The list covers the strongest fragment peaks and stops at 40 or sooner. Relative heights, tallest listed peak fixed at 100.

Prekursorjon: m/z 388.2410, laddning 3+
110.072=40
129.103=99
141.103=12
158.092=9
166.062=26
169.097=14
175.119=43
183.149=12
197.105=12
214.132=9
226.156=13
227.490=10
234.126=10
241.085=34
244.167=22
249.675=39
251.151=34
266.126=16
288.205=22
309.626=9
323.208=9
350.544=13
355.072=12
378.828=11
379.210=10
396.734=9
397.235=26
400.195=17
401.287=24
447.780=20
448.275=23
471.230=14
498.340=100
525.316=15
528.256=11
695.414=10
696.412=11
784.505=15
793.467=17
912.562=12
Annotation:
175.12 y1+
288.21 y2+
401.29 y3+
498.34 y4+
249.68 y4++
784.51 y7+
912.56 y8+
525.32 y9++
350.54 y9+++
251.15 b2+
379.21 b3+
158.09 y1-NH3+
447.78 y8-H2O++
448.28 y8-NH3++
226.16 internal KP
266.13 internal HQ
110.07 Imm-H
Top candidate: IHQGTKPILR
Confidence: almost certain
Modifications: none
Chemical formula: C52H91N17O13
Intensity explained: 52%
Bond coverage: 7 of 9
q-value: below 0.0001
Species: Bos taurus
Neutral mass: 1161.701 Da

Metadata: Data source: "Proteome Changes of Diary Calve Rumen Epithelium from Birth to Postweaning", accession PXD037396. The specimen is from Bos taurus. Conditions of this sample: strain: Holstein; material: rumen epithelium. The proteins were cleaved with trypsin. Instrument and fragmentation method: Q Exactive HF, HCD.